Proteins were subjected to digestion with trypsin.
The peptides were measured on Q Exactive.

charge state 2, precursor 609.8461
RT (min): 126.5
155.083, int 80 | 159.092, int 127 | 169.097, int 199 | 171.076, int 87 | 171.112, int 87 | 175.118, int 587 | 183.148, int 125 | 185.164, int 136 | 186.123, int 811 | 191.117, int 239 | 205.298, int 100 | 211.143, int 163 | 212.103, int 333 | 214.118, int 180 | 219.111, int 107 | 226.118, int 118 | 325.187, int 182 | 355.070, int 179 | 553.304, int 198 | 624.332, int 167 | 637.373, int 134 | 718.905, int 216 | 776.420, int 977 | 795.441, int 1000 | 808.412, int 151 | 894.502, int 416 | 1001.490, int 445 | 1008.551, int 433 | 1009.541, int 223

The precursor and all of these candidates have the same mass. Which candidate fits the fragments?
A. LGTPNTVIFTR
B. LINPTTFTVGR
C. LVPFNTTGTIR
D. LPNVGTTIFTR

Best fit: D
Tally of matched b and y ions: 3 for A, 2 for B, 2 for C and 8 for D.

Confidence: 99%
Labelled peaks:
y1 175.118
y5 637.373
y7 795.441
y8 894.502
y9 1008.551
y10(2+) 553.304
b2 211.143
b3 325.187
a2 183.148